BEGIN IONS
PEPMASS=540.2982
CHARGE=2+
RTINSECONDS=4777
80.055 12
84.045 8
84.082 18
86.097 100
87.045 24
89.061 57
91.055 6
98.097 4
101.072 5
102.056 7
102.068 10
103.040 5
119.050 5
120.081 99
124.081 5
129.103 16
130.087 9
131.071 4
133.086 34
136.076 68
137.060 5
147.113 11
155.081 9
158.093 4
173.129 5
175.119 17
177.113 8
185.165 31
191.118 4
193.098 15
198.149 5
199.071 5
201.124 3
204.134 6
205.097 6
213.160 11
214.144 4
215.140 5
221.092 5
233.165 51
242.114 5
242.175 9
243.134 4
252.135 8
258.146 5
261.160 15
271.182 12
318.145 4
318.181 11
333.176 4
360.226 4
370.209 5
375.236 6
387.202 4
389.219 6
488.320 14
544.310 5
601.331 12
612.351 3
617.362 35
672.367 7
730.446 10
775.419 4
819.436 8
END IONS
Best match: FIFAGPSGVGK
Certainty: fairly high, 95%
Next best: nothing close
Molecular formula: C52H78N12O13; Calculated mass: 1078.5811 Da; Precursor neutral mass: 1078.582 Da; Peptide ends: one end was not made by the enzyme
Assignments: 86.097 = imm(L/I), 120.081 = imm(F), 233.165 = a2, 84.082 = imm(K-NH3), 129.103 = y1-H2O, 261.160 = b2, 601.331 = y7, 147.113 = y1, 130.087 = y1-NH3, 819.436 = y9, 672.367 = y8, 204.134 = y2, 389.219 = internal IFAG, 544.310 = y6, 242.114 = internal GPS, 360.226 = y4

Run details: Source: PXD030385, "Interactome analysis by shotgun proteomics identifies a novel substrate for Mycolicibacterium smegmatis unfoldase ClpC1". The sample is from Mycolicibacterium smegmatis MC2 155. Experimental condition: strain: MC2155; treatment: anti-FLAG co-immunoprecipitation. Enzymatic digestion was performed using trypsin. Measurements were performed with Q Exactive as the instrument.